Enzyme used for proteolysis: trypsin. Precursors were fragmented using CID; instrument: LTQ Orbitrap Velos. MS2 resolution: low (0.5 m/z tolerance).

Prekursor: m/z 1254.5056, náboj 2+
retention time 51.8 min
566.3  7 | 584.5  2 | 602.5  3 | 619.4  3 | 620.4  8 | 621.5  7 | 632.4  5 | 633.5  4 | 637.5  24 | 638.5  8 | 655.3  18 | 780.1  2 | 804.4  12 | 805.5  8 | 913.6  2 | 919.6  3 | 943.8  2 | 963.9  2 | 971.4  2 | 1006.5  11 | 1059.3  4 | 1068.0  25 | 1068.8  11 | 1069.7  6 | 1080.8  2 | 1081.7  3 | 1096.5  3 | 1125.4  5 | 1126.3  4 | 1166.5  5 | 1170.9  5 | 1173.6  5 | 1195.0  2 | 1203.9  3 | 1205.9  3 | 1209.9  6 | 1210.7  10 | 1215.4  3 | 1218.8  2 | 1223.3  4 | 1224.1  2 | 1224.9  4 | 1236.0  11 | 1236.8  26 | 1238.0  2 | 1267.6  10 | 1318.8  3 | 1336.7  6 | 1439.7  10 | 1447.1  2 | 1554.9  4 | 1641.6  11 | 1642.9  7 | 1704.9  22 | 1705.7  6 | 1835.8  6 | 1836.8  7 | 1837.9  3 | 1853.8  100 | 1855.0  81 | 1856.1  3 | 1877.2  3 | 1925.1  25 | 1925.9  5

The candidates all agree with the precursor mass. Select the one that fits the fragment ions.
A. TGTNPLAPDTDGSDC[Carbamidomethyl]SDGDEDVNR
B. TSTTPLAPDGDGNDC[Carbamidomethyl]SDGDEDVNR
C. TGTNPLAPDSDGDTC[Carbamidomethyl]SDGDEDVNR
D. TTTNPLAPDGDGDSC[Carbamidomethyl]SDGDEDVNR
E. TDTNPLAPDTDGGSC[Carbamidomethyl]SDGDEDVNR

The peptide is TGTNPLAPDSDGDTC[Carbamidomethyl]SDGDEDVNR (C). Matched b and y ion counts: 15 for A, 10 for B, 20 for C, 8 for D and 9 for E.

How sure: secure, 99%
Annotated peaks: 566.3 b6-H2O; 584.5 b6; 632.4 y5; 637.5 b7-H2O; 655.3 b7; 804.4 y7; 805.5 y7 isotope; 919.6 y8; 1006.5 y9; 1068.0 y20++; 1166.5 y10; 1267.6 y11; 1439.7 y13; 1554.9 y14; 1641.6 y15; 1704.9 b17; 1705.7 b17 isotope; 1835.8 y17-H2O; 1853.8 y17; 1855.0 y17 isotope; 1925.1 y18